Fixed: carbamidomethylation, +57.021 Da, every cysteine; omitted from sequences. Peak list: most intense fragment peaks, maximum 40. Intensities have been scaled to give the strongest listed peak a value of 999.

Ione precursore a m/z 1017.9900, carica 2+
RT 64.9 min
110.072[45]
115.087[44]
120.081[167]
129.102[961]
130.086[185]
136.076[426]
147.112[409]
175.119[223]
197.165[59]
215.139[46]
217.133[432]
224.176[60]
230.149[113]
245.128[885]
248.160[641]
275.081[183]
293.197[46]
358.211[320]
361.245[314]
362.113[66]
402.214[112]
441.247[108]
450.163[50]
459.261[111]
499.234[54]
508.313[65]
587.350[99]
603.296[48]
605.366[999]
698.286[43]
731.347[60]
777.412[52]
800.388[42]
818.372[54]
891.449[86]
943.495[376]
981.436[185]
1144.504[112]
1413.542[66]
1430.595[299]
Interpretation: KLCNSQSYYNGDPFITK, 0.90
Elemental formula: C90H135N23O29S; Calculated monoisotopic mass: 2033.9517 Da; Precursor mass error: +6.8 ppm; Intensity explained: 88%; Organism: Homo sapiens; Precursor neutral mass: 2033.965 Da; Residues the ladder does not order: K1-C3, N4-S5, G11-D12
Ions assigned: imm F = 120.08; y1-H2O = 129.10; y1-NH3 = 130.09; imm Y = 136.08; y1 = 147.11; IT internal = 215.14; PF-CO internal = 217.13; b2-H2O = 224.18; y2-H2O = 230.15; PF internal = 245.13; y2 = 248.16; CN internal = 275.08; PFI internal = 358.21; y3 = 361.25; CNS internal = 362.11; b3 = 402.21; YNGD internal = 450.16; PFIT internal = 459.26; b4-NH3 = 499.23; y4 = 508.31; y5-H2O = 587.35; b5 = 603.30; y5 = 605.37; b6 = 731.35; y7 = 777.41; b7 = 818.37; y8 = 891.45; b8 = 981.44; b9 = 1144.50; b12 = 1430.60

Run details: Taxon: Homo sapiens. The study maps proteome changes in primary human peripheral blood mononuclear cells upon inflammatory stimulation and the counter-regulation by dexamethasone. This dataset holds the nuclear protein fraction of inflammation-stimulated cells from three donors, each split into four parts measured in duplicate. Sample conditions: material: peripheral blood mononuclear cells; treatment: inflammatory stimulation; extract: nuclear proteins; method: Q Exactive LC-MS/MS. Cleaved with trypsin. MS/MS fragmentation: HCD.